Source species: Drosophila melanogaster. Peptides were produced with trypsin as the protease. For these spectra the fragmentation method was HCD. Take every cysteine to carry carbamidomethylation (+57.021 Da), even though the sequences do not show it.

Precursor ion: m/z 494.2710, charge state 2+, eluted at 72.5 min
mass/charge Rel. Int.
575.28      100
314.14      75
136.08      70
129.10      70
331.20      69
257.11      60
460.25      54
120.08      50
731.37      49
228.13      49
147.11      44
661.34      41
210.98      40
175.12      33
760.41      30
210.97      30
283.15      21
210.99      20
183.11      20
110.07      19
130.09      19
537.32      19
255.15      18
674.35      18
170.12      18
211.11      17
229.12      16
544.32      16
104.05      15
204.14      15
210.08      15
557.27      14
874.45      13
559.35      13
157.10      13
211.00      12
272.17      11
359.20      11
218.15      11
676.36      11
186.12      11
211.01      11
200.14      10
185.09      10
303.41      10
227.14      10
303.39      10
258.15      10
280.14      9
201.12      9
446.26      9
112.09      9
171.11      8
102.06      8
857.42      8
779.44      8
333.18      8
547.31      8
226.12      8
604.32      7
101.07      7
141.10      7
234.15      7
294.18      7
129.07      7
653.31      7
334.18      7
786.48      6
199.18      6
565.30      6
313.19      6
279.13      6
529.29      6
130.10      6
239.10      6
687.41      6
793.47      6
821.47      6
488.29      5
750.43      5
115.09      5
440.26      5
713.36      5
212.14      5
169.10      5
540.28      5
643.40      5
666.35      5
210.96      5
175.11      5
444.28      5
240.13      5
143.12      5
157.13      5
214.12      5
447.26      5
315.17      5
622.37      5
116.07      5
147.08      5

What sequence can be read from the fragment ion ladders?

With m/z 494.2710 and charge 2+, the precursor has a neutral mass of 986.527 Da.

y series, read from the C-terminus, beginning at water plus a proton (19.018):
y1 147.11: +128.09 = K
y2 234.15: +87.04 = S
y3 331.20: +97.05 = P
y4 444.28: +113.08 = L/I
y5 604.32: +160.04 = C(+57.02)
y6 661.34: +57.02 = G
y7 760.41: +99.07 = V
y8 874.45: +114.04 = N
From the final y ion to the full peptide (MH+): 113.08 = L/I

The spectrum is assigned to LNVGCIPSK, calculated mass 986.522 Da. Telling L from I takes more than these masses.

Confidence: 99%
Peaks accounted for: y1-18 at 129.10, y1-17 at 130.09, y1 at 147.11, a2 at 200.14, b2-17 at 211.11, b2 at 228.13, y2 at 234.15, y3-18 at 313.19, y3 at 331.20, y4 at 444.28, y5 at 604.32, y6 at 661.34, y7 at 760.41, y8-17 at 857.42, y8 at 874.45